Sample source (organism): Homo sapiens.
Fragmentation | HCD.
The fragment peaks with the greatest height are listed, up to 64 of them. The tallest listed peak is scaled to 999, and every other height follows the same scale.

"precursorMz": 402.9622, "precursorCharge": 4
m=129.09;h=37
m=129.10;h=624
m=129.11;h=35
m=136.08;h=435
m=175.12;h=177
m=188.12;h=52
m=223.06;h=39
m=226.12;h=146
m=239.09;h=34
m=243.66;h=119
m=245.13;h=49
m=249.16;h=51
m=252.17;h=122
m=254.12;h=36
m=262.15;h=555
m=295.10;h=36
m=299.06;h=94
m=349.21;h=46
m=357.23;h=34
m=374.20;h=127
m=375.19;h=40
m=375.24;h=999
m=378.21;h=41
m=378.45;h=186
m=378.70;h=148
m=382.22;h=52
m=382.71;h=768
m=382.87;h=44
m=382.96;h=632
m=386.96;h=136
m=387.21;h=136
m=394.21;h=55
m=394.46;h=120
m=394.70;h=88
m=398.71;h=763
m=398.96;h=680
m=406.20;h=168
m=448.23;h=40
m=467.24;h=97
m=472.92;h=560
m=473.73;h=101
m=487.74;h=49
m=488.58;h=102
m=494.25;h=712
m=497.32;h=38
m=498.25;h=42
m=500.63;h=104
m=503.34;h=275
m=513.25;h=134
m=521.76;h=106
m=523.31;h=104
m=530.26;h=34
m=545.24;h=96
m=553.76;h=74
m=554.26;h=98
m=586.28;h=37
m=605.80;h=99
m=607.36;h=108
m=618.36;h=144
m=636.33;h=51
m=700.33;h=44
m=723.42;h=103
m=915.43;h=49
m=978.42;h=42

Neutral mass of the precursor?
The calculation (m/z − 1.00728) × 4 returns 1607.820 Da.

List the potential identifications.
KNRPAM[+15.9949]NYDKLSR (high, 99%)

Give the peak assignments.
136.08 Y immonium; 175.12 y1; 188.12 y3²⁺; 226.12 b2-NH3; 243.66 y4-NH3²⁺; 245.13 y2-NH3; 252.17 y4²⁺; 262.15 y2; 357.23 y3-H2O; 375.24 y3; 382.22 b3-NH3; 382.71 y6-NH3²⁺; 386.96 parent-CH4SO⁴⁺; 387.21 parent-CH4SO⁴⁺ M+1; 398.71 parent-NH3⁴⁺; 398.96 parent-NH3⁴⁺ M+1; 406.20 b7-NH3²⁺; 448.23 y7²⁺; 487.74 b8-NH3²⁺; 494.25 y12³⁺; 503.34 y4; 513.25 y8-NH3²⁺; 521.76 y8²⁺; 545.24 b9-NH3²⁺; 553.76 b9²⁺; 554.26 b9²⁺ M+1; 605.80 y10²⁺; 618.36 y5

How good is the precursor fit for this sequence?
The expected m/z is 402.9623, making the error -0.3 ppm.

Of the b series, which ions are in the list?
b9.